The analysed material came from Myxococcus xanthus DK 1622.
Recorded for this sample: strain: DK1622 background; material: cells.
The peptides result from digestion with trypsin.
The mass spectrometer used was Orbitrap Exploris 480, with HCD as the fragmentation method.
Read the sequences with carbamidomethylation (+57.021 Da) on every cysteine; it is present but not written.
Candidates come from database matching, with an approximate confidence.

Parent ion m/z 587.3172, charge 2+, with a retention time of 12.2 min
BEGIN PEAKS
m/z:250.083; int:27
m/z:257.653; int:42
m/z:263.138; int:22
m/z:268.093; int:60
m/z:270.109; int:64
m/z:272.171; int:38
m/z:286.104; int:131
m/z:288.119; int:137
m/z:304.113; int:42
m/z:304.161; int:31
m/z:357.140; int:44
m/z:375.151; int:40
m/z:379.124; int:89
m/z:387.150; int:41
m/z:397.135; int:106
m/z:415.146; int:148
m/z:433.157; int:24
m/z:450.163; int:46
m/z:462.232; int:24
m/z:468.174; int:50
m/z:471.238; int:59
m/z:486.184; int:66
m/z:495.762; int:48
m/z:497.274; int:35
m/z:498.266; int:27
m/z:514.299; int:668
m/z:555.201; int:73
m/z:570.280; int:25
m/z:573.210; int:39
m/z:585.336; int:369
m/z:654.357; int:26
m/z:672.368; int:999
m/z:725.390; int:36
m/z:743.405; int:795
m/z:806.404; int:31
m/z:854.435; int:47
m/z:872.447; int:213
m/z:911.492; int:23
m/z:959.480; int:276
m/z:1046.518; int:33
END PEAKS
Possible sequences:
1. YVVDKAPEPR | probable
PTMs: none
Theoretical neutral mass: 1172.6190 Da
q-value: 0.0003
Protein match: DUF262 domain-containing protein (MXAN_0599, Q1DEQ6)
Position in protein: 287-296
Protein's organism: Myxococcus xanthus
Precursor neutral mass: 1172.620 Da
Stretches of unproven order: Y1-V2, V3-A6, P7-E8, P9-R10
Fragment assignments: y2 272.171, y9-NH3 2+ 497.274, y4 498.266, y8 911.492, b2 263.138
Likely interfering peptide: ESSEASAPLER (2+), giving b3 304.113, y2 304.161, b4 433.157, y4 514.299, y5 585.336, y6 672.368, y7 743.405, y8 872.447, y9 959.480, y10 1046.518